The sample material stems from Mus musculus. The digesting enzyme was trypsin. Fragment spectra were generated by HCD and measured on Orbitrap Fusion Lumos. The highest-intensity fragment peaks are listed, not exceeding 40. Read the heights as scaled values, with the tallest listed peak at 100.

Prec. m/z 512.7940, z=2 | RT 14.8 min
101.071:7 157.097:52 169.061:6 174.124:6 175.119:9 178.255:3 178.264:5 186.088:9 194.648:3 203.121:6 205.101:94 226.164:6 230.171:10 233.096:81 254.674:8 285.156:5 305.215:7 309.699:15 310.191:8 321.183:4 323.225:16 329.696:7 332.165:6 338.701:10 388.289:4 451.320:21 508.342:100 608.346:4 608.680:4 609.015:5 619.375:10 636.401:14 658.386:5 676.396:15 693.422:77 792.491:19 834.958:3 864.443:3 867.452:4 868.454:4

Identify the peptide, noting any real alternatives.
TMVGQGK[+304.2071] (98%)

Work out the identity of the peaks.
y1 451.32, y2 508.34, y3 636.40, y4 693.42, y5 792.49, b2 233.10, b3 332.17, y3-NH3 619.38, y4-NH3 676.40, y4-NH3²⁺ 338.70, a2 205.10, VG internal 157.10, GQ internal 186.09, VGQ internal 285.16, Imm-Q 101.07, intact tag 305.22

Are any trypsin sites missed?
Missed cleavages: none.

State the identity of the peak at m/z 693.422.
m/z 693.422 is y4: the last 4 residues (GQGK), charge 1+.

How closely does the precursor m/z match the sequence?
Expected m/z 512.7927; deviation +2.6 ppm.